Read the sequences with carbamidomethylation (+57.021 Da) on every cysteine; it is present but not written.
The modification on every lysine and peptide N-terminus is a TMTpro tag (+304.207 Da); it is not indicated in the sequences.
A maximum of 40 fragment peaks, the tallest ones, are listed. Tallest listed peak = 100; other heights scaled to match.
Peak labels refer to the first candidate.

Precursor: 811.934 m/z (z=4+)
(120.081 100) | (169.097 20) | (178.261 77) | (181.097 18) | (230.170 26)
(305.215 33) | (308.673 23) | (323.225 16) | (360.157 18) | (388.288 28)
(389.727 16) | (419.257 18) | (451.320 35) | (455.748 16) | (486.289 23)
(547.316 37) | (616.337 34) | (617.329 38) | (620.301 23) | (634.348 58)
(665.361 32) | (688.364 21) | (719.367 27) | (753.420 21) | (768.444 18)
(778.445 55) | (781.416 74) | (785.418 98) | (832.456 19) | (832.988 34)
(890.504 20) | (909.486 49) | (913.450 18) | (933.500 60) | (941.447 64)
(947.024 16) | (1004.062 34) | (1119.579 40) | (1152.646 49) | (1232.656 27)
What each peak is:
620.301,y5
719.367,y6
832.456,y7
933.500,y8
1119.579,y9
1232.656,y10
832.988,y11^2
890.504,y12^2
1004.062,y14^2
1152.646,y17^2
419.257,b1
547.316,b2
634.348,b3
781.416,b4
941.447,b5
616.337,b3-18
753.420,a4
913.450,a5
120.081,F immonium
305.215,intact tag
Candidate sequences:
- NQSFCPTVNLDKLWTLVSEQTR (90%)
Explained intensity: 55%
Protein match: Large ribosomal subunit protein uL15 (Rpl27a, P14115)
Residues: 66-87
Organism: Mus musculus

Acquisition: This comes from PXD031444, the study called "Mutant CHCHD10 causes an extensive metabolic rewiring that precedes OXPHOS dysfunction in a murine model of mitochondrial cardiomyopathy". Species sampled: Mus musculus. The proteins had been digested by trypsin. MS/MS on Orbitrap Fusion Lumos, fragmentation by HCD.